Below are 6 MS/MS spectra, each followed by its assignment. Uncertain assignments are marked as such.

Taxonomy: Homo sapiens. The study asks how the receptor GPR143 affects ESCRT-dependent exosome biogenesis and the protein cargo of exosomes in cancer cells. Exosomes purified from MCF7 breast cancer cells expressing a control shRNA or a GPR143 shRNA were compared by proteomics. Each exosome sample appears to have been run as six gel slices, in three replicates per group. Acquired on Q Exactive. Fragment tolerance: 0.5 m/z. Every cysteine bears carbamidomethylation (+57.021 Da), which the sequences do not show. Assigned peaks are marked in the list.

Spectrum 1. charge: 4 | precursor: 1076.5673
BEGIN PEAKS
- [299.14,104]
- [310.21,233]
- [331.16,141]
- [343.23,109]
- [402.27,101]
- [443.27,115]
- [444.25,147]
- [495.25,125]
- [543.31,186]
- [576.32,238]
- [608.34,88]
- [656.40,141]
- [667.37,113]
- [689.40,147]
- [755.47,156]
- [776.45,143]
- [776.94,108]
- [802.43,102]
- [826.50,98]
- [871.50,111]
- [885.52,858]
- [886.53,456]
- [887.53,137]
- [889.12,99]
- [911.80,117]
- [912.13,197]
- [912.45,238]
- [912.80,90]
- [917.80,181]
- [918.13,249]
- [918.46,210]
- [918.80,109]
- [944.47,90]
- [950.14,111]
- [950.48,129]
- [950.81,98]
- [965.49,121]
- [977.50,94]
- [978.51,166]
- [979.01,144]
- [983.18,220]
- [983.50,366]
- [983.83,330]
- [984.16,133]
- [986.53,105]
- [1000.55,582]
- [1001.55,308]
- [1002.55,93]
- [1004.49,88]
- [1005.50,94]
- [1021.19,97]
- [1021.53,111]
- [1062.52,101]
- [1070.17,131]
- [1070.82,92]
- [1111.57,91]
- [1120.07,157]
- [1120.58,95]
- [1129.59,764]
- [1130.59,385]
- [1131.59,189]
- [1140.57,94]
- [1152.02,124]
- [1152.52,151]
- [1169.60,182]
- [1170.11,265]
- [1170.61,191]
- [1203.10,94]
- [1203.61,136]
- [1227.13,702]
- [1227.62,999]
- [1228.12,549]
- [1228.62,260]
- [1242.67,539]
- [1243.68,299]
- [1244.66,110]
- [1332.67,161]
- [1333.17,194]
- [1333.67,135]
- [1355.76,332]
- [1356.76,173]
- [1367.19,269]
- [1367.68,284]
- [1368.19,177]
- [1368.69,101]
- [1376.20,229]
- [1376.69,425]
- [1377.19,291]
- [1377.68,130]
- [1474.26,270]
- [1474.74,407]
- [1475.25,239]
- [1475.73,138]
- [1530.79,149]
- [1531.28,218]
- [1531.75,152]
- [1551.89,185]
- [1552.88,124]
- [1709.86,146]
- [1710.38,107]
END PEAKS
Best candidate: not identified
Neutral mass: 4302.240 Da

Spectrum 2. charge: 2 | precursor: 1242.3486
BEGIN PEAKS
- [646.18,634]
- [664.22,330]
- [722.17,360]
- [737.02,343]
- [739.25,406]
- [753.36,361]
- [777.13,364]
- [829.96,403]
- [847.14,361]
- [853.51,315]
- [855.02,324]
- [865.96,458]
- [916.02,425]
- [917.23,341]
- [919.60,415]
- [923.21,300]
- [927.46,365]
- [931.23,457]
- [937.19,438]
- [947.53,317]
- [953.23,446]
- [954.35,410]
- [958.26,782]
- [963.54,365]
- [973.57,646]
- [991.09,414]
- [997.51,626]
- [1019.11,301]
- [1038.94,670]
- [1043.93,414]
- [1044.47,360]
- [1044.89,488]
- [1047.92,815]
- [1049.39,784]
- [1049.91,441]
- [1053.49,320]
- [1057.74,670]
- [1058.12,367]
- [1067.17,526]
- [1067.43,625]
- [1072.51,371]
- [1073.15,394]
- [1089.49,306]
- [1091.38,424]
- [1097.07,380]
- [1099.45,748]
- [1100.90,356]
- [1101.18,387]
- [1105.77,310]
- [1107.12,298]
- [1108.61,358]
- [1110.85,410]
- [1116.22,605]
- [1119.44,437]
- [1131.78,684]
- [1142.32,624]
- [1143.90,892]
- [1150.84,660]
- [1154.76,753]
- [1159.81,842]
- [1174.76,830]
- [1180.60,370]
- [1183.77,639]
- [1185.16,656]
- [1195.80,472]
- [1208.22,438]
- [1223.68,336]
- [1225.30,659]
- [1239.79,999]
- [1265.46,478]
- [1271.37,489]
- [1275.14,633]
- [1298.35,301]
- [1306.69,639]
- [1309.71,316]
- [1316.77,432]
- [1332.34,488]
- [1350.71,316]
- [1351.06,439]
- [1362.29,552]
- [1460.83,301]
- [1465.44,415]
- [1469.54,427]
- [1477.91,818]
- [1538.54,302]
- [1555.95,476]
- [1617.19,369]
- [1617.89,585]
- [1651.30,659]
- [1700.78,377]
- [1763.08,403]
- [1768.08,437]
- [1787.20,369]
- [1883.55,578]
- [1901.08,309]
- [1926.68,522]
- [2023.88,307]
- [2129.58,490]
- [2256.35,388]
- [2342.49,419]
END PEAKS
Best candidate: no confident match
Neutral mass: 2482.683 Da

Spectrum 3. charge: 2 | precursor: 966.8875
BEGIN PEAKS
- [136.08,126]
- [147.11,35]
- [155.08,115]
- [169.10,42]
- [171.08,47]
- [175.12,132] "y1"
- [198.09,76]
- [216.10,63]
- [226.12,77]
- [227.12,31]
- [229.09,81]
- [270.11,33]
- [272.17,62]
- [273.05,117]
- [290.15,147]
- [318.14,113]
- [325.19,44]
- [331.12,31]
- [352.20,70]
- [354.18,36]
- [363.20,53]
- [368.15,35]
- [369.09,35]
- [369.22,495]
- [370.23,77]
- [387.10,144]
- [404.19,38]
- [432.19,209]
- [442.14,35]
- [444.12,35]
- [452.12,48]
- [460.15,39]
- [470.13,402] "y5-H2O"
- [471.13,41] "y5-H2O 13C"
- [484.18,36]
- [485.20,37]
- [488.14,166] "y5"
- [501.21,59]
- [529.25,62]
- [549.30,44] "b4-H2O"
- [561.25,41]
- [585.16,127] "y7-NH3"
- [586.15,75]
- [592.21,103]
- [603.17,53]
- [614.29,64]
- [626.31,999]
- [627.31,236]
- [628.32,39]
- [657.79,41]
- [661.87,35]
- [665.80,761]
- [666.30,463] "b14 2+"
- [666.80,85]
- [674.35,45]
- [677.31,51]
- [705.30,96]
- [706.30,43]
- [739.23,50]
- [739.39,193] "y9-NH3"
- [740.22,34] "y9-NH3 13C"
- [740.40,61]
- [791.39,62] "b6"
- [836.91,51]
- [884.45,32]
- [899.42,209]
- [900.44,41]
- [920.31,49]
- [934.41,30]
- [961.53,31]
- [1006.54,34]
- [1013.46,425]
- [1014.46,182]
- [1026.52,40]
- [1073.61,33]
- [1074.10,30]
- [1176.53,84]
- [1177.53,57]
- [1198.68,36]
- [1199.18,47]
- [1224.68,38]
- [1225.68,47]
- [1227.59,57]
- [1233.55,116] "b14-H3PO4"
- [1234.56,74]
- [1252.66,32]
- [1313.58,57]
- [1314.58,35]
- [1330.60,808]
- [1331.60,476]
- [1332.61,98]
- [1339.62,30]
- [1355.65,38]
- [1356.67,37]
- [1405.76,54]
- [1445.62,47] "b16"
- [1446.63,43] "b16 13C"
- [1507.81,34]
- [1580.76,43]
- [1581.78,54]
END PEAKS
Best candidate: S[Phospho]ERNS[Phospho]GAGSGGGGPGGAGGKR [0.90] or S[Phospho]ERNSGAGS[Phospho]GGGGPGGAGGKR [0.05]
Positional isomers that this scan does not fully resolve.
Error: -1.7 ppm; Explained intensity: 17%; Neutral mass: 1931.760 Da

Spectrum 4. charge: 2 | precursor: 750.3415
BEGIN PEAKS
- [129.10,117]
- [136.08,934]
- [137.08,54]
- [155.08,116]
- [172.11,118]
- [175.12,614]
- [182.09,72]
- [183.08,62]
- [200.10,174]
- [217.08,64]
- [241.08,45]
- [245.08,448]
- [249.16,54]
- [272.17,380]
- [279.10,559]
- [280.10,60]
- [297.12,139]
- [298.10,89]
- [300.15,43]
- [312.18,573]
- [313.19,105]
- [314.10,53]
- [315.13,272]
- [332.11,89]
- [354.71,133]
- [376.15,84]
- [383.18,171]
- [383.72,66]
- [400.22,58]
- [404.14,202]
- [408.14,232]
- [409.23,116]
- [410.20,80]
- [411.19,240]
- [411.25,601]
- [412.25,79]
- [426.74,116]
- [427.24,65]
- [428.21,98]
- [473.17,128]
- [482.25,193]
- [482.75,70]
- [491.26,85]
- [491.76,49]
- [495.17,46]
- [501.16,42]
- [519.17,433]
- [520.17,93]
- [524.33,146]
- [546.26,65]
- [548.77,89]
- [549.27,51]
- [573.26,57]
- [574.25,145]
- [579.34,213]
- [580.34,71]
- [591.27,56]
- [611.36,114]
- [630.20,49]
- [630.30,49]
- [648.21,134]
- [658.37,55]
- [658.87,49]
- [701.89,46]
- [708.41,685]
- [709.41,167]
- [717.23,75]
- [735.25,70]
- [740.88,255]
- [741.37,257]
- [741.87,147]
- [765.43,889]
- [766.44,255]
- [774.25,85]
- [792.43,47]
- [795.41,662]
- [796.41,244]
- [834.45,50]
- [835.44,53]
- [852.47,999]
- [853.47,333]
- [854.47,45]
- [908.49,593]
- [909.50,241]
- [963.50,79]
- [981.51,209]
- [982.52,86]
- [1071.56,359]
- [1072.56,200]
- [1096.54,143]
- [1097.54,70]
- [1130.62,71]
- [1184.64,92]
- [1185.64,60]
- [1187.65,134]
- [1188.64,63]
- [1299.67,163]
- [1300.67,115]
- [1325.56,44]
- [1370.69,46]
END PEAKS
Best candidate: no confident match
Neutral mass: 1498.668 Da

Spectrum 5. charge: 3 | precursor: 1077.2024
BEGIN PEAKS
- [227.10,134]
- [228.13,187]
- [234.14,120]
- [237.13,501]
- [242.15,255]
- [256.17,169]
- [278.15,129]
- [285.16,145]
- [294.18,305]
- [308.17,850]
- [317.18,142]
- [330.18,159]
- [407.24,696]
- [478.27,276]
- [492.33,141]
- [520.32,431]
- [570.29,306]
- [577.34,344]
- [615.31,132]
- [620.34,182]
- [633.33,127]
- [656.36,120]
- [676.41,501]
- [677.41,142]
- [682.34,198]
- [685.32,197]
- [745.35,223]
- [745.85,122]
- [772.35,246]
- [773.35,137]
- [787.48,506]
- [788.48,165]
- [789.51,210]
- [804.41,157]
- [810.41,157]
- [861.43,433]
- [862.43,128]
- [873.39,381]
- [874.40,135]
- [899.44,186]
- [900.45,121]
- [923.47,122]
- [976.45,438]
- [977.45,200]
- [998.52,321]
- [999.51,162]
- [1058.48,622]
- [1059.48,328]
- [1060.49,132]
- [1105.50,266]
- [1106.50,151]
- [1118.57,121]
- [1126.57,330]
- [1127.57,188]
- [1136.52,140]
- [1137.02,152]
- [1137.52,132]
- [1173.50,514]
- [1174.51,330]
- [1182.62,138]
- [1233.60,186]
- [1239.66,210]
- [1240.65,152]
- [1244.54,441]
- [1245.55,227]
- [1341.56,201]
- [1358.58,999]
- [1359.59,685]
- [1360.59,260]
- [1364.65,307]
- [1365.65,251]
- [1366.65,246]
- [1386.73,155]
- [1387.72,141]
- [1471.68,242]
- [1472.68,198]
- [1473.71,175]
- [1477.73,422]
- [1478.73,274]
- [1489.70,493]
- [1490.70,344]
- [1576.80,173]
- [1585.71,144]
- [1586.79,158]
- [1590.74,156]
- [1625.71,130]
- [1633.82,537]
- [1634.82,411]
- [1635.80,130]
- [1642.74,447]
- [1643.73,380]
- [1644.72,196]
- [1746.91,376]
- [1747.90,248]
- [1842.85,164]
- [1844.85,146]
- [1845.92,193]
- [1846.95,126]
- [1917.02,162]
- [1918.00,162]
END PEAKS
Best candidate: unidentified
Neutral mass: 3228.585 Da

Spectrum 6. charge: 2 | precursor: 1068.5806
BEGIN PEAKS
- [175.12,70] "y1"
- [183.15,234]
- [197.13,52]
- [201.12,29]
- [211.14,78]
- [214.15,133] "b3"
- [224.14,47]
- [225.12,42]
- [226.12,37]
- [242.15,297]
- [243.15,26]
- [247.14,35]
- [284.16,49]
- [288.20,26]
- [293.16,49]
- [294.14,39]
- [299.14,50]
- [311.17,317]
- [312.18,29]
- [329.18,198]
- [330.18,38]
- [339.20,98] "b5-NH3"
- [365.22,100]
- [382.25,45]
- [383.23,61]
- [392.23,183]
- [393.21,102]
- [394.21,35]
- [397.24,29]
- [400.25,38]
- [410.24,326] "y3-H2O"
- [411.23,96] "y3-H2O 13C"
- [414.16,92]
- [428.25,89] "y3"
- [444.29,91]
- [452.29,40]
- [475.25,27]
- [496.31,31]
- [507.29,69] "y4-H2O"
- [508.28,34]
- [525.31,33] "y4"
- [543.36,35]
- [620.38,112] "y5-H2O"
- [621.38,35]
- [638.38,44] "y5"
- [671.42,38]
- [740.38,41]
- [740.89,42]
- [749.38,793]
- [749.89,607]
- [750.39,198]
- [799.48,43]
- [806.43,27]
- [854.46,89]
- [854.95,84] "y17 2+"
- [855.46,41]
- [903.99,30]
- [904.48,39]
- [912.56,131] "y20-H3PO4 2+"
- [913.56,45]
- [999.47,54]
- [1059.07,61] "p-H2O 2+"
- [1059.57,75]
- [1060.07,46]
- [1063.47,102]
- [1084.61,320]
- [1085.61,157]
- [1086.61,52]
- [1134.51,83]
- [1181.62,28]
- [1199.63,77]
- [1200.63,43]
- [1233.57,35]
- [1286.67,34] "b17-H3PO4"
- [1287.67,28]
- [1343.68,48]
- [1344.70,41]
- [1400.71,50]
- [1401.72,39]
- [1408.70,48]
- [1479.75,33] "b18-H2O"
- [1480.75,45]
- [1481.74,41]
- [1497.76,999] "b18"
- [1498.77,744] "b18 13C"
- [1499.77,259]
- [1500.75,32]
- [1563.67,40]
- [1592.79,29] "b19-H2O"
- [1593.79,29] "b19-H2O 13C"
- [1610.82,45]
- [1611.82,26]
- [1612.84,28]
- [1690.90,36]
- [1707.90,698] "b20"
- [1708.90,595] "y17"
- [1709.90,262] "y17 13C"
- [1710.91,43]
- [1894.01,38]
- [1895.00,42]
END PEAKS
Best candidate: AAAAAAAAAAS[Phospho]GAAIPPLIPPRR at M+1 [0.99]
Explained intensity: 42%; Neutral mass: 2135.147 Da (M+1 peak)